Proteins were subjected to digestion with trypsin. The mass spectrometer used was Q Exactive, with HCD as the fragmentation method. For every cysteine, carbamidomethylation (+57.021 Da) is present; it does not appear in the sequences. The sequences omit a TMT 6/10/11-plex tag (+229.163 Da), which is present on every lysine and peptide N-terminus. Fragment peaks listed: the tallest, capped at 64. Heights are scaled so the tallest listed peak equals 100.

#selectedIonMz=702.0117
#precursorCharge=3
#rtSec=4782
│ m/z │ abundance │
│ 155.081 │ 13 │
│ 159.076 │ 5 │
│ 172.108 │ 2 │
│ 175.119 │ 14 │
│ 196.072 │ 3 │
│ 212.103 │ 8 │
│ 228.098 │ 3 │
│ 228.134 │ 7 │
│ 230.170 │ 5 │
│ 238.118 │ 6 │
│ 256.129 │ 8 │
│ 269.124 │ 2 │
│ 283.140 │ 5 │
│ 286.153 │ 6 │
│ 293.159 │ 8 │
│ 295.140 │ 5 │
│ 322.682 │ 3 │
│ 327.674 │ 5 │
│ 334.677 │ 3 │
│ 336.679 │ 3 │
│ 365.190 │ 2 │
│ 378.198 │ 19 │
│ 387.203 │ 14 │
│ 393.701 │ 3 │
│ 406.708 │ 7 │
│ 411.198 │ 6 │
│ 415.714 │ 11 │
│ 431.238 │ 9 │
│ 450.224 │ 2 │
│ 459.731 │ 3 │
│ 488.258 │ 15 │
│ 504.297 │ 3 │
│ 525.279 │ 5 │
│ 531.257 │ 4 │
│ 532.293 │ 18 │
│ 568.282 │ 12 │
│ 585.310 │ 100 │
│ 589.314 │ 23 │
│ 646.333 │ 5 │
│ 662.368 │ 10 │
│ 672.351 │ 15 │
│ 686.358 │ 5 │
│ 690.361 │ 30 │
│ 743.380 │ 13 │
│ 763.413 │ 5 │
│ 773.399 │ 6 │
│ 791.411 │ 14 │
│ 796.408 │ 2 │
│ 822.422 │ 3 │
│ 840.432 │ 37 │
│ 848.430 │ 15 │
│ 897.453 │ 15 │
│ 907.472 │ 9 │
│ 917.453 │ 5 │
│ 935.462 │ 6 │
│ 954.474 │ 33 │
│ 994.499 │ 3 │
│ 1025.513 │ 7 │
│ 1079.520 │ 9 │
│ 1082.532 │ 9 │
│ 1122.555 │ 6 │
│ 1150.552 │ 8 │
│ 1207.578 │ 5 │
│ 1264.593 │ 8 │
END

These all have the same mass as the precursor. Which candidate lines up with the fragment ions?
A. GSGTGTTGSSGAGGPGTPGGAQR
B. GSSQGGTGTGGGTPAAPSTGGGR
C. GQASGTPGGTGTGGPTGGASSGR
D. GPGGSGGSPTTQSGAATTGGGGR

Answer: A, GSGTGTTGSSGAGGPGTPGGAQR. b and y ions with a match: 21 for A, 5 for B, 2 for C and 2 for D.

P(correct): 99%
Annotated peaks: internal-GP at 155.081, internal-GT at 159.076, y_1+ at 175.119, internal-GGP at 212.103, cleaved tag at 230.170, internal-PGT-H2O at 238.118, internal-PGT at 256.129, internal-GGPG at 269.124, internal-AGGP at 283.140, y_2-NH3+ at 286.153, y_6++ at 293.159, y_7-H2O++ at 334.677, internal-PGGAQ at 411.198, y_5+ at 488.258, a_4+ at 504.297, b_4+ at 532.293, y_6-NH3+ at 568.282, y_6+ at 585.310, b_5+ at 589.314, a_6+ at 662.368, b_6-H2O+ at 672.351, y_7+ at 686.358, b_6+ at 690.361, y_8+ at 743.380, a_7+ at 763.413, b_7-H2O+ at 773.399, b_7+ at 791.411, y_9-H2O+ at 822.422, y_9+ at 840.432, b_8+ at 848.430, y_10+ at 897.453, a_9+ at 907.472, b_9-H2O+ at 917.453, b_9+ at 935.462, y_11+ at 954.474, y_12+ at 1025.513, b_11+ at 1079.520, y_13+ at 1082.532, a_12+ at 1122.555, b_12+ at 1150.552, b_13+ at 1207.578, b_14+ at 1264.593